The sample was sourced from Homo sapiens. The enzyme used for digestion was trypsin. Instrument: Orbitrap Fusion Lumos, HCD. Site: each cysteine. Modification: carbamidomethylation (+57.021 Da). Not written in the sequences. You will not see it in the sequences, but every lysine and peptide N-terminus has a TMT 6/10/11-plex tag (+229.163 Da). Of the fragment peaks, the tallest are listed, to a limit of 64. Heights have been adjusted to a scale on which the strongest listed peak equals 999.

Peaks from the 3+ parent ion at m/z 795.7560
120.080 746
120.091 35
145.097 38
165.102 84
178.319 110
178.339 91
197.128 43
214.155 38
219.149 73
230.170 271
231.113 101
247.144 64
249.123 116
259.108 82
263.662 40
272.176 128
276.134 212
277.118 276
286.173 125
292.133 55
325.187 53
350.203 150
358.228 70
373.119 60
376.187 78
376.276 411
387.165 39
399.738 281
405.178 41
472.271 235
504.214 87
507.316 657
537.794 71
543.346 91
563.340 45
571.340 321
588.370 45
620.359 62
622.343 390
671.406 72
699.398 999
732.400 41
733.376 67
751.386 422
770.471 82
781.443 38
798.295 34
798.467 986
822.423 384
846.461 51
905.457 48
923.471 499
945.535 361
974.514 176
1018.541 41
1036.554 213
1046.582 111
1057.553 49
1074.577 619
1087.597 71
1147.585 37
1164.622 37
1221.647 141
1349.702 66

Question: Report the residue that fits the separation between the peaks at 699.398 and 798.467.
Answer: The gap comes to 99.069. The residue that fits is valine (V), residue mass 99.068.

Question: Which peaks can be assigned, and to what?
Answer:
376.276,y(1) +K
507.316,y(2) +M
622.343,y(3) +D
751.386,y(4) +E
822.423,y(5) +A
923.471,y(6) +T
1036.554,y(7) +L
1164.622,y(8) +Q
358.228,b(1) +Q
472.271,b(2) +N
571.340,b(3) +V
699.398,b(4) +Q
798.467,b(5) +V
945.535,b(6) +F
1074.577,b(7) +E
1221.647,b(8) +F
1349.702,b(9) +Q
733.376,y(4)-H2O
905.457,y(6)-H2O
1018.541,y(7)-H2O
1147.585,y(8)-NH3
781.443,b(5)-NH3
1057.553,b(7)-NH3
543.346,a(3)
671.406,a(4)
770.471,a(5)
1046.582,a(7)
219.149,internal VF-CO
247.144,internal VF
249.123,internal FE-CO
259.108,internal FE-H2O
276.134,internal FQ
277.118,internal FE
286.173,internal LTA
376.187,internal VFE
387.165,internal EFQ-H2O
405.178,internal EFQ
120.080,immonium F
230.170,whole tag

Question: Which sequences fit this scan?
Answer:
1. QNVQVFEFQLTAEDMK (confidence 0.99)